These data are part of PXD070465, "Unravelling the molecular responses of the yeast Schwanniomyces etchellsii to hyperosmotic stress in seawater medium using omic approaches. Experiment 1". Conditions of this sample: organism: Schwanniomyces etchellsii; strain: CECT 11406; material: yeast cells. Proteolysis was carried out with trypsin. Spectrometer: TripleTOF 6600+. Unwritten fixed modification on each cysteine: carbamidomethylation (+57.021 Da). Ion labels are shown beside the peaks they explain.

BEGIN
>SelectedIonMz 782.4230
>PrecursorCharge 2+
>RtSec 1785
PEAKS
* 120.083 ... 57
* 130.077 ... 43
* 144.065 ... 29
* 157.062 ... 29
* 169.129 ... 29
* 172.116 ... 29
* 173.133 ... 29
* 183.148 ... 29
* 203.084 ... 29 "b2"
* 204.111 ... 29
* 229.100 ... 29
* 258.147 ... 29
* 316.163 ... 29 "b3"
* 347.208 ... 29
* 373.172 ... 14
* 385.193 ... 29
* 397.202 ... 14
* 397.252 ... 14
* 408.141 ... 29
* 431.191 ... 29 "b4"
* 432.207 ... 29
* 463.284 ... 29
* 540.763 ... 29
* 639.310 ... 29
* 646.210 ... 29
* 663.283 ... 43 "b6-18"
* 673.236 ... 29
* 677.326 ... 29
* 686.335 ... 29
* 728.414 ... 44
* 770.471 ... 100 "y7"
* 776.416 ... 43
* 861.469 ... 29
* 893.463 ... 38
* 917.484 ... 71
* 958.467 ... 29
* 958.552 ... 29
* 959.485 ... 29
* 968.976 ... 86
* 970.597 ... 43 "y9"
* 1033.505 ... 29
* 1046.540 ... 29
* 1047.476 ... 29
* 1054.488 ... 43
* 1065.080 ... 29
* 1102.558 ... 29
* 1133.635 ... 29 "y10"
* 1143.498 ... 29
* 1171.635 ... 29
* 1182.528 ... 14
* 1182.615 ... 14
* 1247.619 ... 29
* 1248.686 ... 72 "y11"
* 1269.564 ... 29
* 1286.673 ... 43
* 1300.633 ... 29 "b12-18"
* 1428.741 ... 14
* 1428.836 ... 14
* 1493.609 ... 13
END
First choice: MAIDYSIPLVTNVK (90%)
Molecular formula: C71H118N16O21S; Calculated monoisotopic mass: 1562.8378 Da; Precursor mass error: -4.1 ppm; Matched intensity: 21%